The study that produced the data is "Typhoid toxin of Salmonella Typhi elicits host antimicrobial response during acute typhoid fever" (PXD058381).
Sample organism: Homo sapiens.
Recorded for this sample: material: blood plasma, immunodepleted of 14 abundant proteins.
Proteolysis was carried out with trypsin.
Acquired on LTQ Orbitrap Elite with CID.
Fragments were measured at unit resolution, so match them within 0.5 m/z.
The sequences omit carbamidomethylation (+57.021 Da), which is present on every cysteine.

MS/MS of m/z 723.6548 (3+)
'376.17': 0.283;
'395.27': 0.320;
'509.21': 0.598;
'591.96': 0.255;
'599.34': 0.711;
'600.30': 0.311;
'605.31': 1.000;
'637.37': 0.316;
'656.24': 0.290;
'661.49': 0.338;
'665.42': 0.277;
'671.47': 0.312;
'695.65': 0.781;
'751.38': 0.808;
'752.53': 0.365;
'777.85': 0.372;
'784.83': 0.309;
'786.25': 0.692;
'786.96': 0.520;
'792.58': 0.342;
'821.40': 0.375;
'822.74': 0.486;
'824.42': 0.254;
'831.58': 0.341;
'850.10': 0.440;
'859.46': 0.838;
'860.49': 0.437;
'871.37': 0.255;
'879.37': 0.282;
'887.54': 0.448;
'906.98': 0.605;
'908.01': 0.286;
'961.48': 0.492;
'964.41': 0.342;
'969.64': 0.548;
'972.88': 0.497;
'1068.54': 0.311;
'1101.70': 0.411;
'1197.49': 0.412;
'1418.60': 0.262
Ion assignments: y3 at 395.27, y4 at 509.21, y5 at 637.37, y6 at 751.38, y6++ at 376.17, y9 at 1068.54, y10 at 1197.49, y11++ at 656.24, y13++ at 786.25, b8 at 1101.70, b11 at 1418.60, b15++ at 969.64, b4 or y10++ at 599.34, b6 or y14++ at 859.46, b14-H2O++ or b14-NH3++ at 879.37, y6 13C at 752.53
Peptide candidates:
1. KCYFPYLEN[Ammonia-loss]GYNQNYGR (leaning)
Precursor neutral mass: 2167.943 Da